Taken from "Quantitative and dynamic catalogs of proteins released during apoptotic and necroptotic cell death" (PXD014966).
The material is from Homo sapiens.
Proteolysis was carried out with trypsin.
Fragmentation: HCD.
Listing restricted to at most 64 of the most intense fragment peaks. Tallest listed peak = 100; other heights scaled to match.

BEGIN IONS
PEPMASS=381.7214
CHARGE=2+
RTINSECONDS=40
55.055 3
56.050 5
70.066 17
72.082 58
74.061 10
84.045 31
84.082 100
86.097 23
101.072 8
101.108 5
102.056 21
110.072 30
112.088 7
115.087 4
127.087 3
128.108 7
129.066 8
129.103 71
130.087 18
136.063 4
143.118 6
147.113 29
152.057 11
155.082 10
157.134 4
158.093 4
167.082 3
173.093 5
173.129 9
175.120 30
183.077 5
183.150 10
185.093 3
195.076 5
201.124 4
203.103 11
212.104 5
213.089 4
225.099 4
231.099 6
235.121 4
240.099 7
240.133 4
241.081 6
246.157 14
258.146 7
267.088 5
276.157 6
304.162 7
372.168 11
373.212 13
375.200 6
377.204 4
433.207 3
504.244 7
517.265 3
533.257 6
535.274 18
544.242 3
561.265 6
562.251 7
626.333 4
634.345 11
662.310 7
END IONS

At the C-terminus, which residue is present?
K = lysine.

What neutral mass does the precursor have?
Subtract 1.00728 from the m/z and multiply the result by 2: 761.428 Da.

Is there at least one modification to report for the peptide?
The answer is no.

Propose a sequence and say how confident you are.
KVGTTEK
Reliability: 99%

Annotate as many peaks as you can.
ion	m/z
imm. V	72.082
imm. T	74.061
imm. E-H2O	84.045
imm. K-NH3	84.082
a1	101.108
imm. E	102.056
y1-H2O	129.103
y1-NH3	130.087
y1	147.113
y2-H2O	258.146
y2	276.157
p-NH3++	373.212
y3	377.204
y5-H2O	517.265
y5	535.274
y6	634.345

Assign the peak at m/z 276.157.
Peak at m/z 276.157, assigned y2: the last 2 residues (EK), charge 1+.